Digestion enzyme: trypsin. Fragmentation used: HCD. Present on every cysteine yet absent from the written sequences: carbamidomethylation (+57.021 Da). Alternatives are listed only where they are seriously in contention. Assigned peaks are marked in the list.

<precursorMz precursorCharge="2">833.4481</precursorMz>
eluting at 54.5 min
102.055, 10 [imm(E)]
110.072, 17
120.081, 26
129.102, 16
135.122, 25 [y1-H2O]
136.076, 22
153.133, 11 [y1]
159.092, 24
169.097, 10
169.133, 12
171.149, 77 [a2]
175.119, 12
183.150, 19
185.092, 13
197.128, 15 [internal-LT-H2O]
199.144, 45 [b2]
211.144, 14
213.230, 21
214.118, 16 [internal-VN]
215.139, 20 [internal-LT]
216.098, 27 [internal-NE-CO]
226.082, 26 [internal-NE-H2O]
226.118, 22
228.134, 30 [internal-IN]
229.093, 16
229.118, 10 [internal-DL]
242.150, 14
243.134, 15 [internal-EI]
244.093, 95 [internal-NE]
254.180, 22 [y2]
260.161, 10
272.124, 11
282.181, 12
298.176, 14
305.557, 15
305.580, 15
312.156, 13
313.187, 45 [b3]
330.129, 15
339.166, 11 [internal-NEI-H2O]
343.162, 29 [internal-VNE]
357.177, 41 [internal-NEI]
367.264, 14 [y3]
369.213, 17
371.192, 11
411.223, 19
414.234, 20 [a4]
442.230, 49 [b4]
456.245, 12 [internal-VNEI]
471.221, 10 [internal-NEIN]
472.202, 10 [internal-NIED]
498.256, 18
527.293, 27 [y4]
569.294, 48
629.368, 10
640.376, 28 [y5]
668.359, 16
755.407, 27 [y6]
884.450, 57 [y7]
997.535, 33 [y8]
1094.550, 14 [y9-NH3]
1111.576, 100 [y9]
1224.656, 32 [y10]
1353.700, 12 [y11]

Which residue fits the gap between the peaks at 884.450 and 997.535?
The spacing of 113.085 matches leucine or isoleucine (L/I), whose residue mass is 113.084.

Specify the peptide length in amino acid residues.
Number of residues: 14.

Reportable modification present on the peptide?
Yep: a heavy SILAC label on K14.

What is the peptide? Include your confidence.
VVNEINIEDLCLTK[Label:13C(6)]
Confidence: 0.99